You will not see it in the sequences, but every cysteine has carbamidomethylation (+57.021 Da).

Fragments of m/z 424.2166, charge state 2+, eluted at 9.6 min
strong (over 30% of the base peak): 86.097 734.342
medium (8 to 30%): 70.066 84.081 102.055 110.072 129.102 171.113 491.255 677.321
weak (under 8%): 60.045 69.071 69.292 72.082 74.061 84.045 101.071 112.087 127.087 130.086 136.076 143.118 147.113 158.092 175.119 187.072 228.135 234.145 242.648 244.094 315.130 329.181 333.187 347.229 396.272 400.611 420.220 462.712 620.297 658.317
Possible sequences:
- IGGEASASR (confidence 99%)
PTMs: none
Formula: C33H58N12O14
Monoisotopic mass: 846.4195 Da
Intensity explained: 65%
Backbone bonds with an ion: 7 of 8
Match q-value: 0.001
Measured neutral mass: 846.419 Da
Fragment assignments: imm(S) (60.045), imm(E-H2O) (84.045), imm(L/I) (86.097), imm(E) (102.055), imm(R-NH3) (112.087), a2 (143.118), y1-NH3 (158.092), b2 (171.113), y1 (175.119), int. GE (187.072), b3 (228.135), int. GGE (244.094), int. GGEA (315.130), y3 (333.187), y4 (420.220), y5 (491.255), y6 (620.297), y7 (677.321), y8 (734.342)

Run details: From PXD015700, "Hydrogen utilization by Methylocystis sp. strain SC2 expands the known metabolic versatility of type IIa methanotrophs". Derived from Methylocystis hydrogenophila. Recorded for this sample: strain: SC2; material: cells. Proteins were digested with trypsin. The spectra were recorded on Q Exactive.